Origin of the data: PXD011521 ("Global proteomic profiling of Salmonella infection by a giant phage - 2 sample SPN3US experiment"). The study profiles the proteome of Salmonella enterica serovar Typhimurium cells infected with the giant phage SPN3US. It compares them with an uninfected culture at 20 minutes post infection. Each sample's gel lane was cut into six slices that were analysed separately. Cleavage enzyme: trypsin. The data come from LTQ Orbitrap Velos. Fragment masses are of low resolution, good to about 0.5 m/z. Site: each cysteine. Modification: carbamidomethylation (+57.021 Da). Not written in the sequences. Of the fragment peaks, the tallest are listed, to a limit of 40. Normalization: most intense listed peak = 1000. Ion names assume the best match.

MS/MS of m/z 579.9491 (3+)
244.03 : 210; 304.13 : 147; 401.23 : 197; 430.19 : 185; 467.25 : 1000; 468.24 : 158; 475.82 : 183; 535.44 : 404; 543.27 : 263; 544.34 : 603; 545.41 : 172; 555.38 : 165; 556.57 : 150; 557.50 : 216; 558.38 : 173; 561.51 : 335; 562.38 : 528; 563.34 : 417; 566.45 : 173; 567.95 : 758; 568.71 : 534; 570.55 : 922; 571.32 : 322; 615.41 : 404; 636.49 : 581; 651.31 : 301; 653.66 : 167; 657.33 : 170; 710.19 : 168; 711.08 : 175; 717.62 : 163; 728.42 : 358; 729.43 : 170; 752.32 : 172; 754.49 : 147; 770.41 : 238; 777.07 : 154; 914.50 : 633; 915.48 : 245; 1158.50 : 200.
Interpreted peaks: 467.25 (y3), 544.34 (b10++), 636.49 (b12++), 535.44 (b10-H2O++), 651.31 (y5), 770.41 (b7), 1158.50 (b11), 475.82 (y8-H2O++), 752.32 (y6), 657.33 (b6), 468.24 (y3 isotope), 304.13 (y2)
What it could be:
1) WNLGDALTDTALYER (99%)
Modified residues: none; Monoisotopic mass: 1736.8370 Da; Precursor error: -6.6 ppm; Explained intensity: 33%; Bonds covered: 7 of 14; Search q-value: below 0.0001